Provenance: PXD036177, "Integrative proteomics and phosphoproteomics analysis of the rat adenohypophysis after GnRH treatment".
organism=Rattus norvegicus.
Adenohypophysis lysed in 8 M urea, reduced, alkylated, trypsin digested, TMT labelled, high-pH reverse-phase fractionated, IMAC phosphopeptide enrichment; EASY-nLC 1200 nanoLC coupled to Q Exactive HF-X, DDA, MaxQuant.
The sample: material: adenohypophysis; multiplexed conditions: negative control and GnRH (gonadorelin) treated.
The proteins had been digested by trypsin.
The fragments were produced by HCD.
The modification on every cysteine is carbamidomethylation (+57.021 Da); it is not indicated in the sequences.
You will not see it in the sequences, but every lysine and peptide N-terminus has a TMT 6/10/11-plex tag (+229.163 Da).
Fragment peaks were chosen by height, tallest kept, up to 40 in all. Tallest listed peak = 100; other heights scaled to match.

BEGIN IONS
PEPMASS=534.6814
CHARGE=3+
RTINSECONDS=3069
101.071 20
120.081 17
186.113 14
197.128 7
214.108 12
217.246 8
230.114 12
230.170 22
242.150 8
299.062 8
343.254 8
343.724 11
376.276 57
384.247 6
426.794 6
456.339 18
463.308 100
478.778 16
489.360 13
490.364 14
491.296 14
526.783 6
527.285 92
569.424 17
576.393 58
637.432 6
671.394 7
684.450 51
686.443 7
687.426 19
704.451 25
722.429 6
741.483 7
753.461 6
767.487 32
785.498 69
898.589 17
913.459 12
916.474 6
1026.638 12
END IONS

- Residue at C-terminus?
  Lysine, i.e. K.

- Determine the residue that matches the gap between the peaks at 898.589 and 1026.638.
  The separation is 128.049, consistent with glutamine (Q) at residue mass 128.059.

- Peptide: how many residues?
  Peptide length = 10 residues.

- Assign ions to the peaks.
  376.276 is y1; 463.308 is y2; 576.393 is y3; 704.451 is y4; 343.254 is b1; 456.339 is b2; 569.424 is b3; 684.450 is b4; 785.498 is b5; 898.589 is b6; 1026.638 is b7; 686.443 is y4-H2O; 687.426 is y4-NH3; 343.724 is y4-H2O^2+; 767.487 is b5-H2O; 242.150 is int LQ; 101.071 is imm Q; 230.170 is cleaved tag

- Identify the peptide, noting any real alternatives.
  LLLDTLQLSK
How sure: 99%

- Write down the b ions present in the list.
  b1, b2, b3, b4, b5, b6 and b7.

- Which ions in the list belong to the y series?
  y1, y2, y3 and y4.